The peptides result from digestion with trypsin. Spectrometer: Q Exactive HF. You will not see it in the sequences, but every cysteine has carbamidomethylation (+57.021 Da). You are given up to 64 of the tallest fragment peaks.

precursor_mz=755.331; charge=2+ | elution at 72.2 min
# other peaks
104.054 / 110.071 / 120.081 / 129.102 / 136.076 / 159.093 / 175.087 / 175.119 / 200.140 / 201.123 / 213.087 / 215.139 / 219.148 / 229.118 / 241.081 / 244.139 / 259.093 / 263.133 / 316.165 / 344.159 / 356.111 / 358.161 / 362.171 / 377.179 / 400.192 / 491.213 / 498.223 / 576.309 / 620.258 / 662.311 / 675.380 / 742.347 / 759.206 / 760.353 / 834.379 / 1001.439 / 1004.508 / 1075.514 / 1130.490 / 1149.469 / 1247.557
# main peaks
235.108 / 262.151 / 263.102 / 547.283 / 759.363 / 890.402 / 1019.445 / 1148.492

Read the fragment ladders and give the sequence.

Precursor at m/z 755.331 and 2+, hence neutral mass 1508.647 Da.

y ladder, starting at 19.018 for water plus a proton, read from the C-terminus:
y1 175.119: +156.101 = R
y2 262.151: +87.032 = S
y3 377.179: +115.028 = D
y5 547.283: +170.104 = tentatively A + V, or G + L/I, order unknown
y6 662.311: +115.028 = D
y7 759.363: +97.052 = P
y8 890.402: +131.039 = M
y9 1019.445: +129.043 = E
y10 1148.492: +129.047 = E
y11 1247.557: +99.065 = V
Delta mass, final y ion to intact peptide (MH+): 262.10 = tentatively D + F, or M + M, order unknown

We read the b series from the N-terminus, starting from a proton (1.007):
b2 263.102: +262.095 = tentatively D + F, or M + M, order unknown
b3 362.171: +99.069 = V
b4 491.213: +129.042 = E
b5 620.258: +129.045 = E

From these steps alone: <262.095>VEEMPD<170.104>DSR.

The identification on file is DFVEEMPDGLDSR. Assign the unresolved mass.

DF weighs 262.095, for the gap of 262.095.
GL weighs 170.106, for the gap of 170.104.
Calculated mass 1508.645 Da; observed 1508.647 Da.

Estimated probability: 99%
What each peak is:
  175.119 y1
  262.151 y2
  377.179 y3
  547.283 y5
  662.311 y6
  759.363 y7
  890.402 y8
  1019.445 y9
  1148.492 y10
  1247.557 y11
  263.102 b2
  362.171 b3
  491.213 b4
  620.258 b5
  244.139 y2-H2O
  1001.439 y9-H2O
  344.159 b3-H2O
  235.108 a2
  201.123 internal VE-CO
  213.087 internal PD
  229.118 internal VE
  241.081 internal EE-H2O
  259.093 internal EE
  358.161 internal VEE
  498.223 internal PDGLD
  104.054 Imm-M
  120.081 Imm-F
Probable second peptide in the scan: NIGRDYDLQWDDVVAQTTR/3 at m/z 755.70, with y5 576.309, y6 675.380, b7 834.379, b9 1075.514